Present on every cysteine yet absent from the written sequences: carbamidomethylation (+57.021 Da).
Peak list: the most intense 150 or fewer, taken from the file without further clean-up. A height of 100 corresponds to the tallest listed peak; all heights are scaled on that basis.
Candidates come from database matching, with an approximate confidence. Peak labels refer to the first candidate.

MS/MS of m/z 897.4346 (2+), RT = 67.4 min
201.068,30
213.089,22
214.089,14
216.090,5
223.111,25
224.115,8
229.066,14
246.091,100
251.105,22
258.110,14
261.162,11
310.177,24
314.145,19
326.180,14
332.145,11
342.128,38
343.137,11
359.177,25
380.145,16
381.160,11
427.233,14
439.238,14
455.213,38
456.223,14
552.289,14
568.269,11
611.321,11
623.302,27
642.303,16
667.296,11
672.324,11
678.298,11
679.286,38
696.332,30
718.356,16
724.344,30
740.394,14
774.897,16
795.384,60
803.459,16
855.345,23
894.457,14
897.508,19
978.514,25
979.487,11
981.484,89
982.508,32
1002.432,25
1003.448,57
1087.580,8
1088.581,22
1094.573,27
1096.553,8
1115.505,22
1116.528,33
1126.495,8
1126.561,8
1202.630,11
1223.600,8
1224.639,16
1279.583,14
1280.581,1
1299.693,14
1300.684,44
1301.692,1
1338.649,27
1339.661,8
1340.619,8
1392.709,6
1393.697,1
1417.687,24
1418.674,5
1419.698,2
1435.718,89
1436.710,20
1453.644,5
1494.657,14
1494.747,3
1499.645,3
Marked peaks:
213.089 int PD
229.066 b2-NH3
246.091 b2
258.110 int QE
310.177 y2
359.177 b3
455.213 int LPDE
456.223 b4
568.269 y4
678.298 y5-H2O
679.286 y5-NH3
696.332 y5
718.356 y12++
774.897 y13++
795.384 y6
894.457 y7
981.484 y8
1094.573 y9
1223.600 y10
1338.649 y11
1339.661 y11 iso1
1417.687 y12-H2O
1435.718 y12
1436.710 y12 iso1
Rank 1: MNLPDEISVVQEEYK, 0.99
PTMs: none
Calculated monoisotopic mass: 1792.8553 Da
Explained intensity: 46%
Cleavages seen: 11 of 14
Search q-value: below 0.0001
Measured neutral mass: 1792.855 Da

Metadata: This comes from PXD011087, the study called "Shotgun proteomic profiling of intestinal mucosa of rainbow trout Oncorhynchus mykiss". Sample: Oncorhynchus mykiss. Peptides were generated by digestion with trypsin. The peptides were measured on TripleTOF 5600.